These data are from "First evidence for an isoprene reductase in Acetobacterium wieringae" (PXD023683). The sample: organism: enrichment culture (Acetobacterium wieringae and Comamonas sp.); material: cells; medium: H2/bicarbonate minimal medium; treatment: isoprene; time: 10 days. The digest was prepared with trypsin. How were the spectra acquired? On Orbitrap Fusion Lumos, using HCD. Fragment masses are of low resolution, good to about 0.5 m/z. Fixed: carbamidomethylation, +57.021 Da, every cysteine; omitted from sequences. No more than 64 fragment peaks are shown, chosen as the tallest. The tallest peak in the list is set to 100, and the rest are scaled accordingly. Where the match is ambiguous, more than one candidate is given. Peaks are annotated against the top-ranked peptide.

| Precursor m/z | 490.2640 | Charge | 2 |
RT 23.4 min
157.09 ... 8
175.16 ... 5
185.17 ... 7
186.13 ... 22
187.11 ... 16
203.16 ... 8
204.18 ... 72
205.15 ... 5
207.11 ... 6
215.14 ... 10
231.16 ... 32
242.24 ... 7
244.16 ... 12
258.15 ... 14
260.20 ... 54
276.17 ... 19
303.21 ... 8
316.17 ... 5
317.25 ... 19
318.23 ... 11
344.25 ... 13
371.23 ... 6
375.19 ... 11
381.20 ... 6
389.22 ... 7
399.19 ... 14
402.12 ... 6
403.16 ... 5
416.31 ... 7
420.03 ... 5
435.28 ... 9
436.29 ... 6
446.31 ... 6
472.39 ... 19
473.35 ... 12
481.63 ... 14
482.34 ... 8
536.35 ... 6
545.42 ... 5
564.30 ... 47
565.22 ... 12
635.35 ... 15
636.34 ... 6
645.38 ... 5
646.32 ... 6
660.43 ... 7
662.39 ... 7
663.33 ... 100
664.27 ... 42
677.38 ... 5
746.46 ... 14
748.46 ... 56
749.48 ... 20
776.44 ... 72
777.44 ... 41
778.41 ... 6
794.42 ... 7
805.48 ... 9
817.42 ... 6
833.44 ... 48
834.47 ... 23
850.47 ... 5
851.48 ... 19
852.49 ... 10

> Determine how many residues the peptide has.
Number of residues: 8.

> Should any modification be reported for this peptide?
No, there is none to report.

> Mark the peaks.
y2 (204.18) | y3 (317.25) | y4 (416.31) | y5 (545.42) | y6 (660.43) | b3 (435.28) | b4 (564.30) | b5 (663.33) | b6 (776.44) | b7 (833.44) | y2-H2O (186.13) | b2-NH3 (303.21) | b5-H2O (645.38) | b5-NH3 (646.32) | a5 (635.35) | a7 (805.48) | precursor-H2O++ (481.63) | b4 M+1 (565.22) | b5 M+1 (664.27) | b6 M+1 (777.44) | b7 M+1 (834.47)

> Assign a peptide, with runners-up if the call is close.
YRDEVIGK (0.99)

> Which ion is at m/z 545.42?
The peak at m/z 545.42 belongs to y5, i.e. the last 5 residues (EVIGK), charge 1+.